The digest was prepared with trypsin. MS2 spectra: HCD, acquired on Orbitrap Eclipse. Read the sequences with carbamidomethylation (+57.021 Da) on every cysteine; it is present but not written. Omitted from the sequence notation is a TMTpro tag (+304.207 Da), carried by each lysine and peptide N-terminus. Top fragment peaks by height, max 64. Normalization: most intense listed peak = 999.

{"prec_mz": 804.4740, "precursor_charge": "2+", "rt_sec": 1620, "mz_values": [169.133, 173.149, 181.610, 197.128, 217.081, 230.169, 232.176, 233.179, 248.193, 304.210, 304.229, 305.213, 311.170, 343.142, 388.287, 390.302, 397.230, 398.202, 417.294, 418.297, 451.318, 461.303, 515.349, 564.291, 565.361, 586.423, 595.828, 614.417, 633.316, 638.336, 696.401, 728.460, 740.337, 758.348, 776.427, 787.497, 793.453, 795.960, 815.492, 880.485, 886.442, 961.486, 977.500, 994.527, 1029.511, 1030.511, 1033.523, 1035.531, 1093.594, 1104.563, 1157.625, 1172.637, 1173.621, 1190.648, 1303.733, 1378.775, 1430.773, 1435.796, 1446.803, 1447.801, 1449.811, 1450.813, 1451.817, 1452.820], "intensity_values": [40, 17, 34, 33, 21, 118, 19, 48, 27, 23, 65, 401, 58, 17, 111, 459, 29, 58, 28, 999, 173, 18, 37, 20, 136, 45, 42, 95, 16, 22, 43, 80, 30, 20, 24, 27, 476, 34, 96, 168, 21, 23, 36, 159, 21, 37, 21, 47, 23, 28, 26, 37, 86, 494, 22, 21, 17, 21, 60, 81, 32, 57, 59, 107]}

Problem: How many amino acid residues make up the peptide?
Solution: Residue count: 9.

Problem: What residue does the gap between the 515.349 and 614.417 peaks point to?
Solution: Gap 99.068: valine (V), residue mass 99.068.

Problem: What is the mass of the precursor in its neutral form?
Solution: A neutral mass of 1606.933 Da follows from (m/z − 1.00728) × 2.

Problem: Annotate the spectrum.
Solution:
169.133  int PV-CO
197.128  int PV
305.213  tag ion
311.170  int PVN
343.142  int PMN
390.302  a1
397.230  y4²⁺
398.202  int PVNS
418.297  b1
451.318  y1
515.349  b2
565.361  y2
586.423  a3
595.828  y8²⁺
614.417  b3
696.401  y3
728.460  b4
776.427  y4-NH3
787.497  a5
793.453  y4
795.960  p-NH3²⁺
815.492  b5
880.485  y5
977.500  y6-NH3
994.527  y6
1093.594  y7
1157.625  b8
1172.637  y8-H2O
1173.621  y8-NH3
1190.648  y8

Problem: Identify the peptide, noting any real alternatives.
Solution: LPVNSPMNK, near certain

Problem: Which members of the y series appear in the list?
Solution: y1, y2, y3, y4, y5, y6, y7 and y8.

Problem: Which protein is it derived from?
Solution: Chromogranin-A (CHGA, P10645), residues 19 to 27.

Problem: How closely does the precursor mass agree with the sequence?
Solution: Using the theoretical m/z of 804.4754, one obtains an error of -1.7 ppm.